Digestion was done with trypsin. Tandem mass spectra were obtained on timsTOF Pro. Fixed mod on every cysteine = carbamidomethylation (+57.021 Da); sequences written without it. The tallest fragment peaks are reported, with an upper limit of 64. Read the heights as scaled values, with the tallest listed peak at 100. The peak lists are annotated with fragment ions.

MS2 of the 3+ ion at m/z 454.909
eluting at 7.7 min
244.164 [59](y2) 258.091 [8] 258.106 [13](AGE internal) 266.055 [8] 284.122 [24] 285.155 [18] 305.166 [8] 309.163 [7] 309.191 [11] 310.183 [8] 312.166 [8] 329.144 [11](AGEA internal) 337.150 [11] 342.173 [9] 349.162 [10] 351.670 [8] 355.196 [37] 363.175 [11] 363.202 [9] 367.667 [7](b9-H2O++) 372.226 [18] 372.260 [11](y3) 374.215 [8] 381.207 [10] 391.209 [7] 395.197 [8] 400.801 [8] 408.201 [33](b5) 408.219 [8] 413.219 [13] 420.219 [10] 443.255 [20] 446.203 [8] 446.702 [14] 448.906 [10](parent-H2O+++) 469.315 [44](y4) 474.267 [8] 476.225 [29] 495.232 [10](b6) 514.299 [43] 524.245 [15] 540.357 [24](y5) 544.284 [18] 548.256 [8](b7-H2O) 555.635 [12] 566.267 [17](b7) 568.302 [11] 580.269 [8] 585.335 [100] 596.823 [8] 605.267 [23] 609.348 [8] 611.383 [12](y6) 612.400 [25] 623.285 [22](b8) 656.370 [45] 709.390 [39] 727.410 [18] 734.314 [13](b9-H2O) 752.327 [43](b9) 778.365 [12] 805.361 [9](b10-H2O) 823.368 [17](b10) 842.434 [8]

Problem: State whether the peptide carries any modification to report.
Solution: No, there is none to report.

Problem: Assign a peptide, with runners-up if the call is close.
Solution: {"AGAHASAGEAAPKPK": "99%"}

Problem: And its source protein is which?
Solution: ATP-dependent RNA helicase, DEAD/DEAH box family (BruAb1_1057, Q57D79), residues 505 to 519.

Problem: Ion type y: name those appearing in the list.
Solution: y2, y3, y4, y5 and y6.

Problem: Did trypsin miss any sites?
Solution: Missed cleavages: none.

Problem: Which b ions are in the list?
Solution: b5, b6, b7, b8, b9 and b10.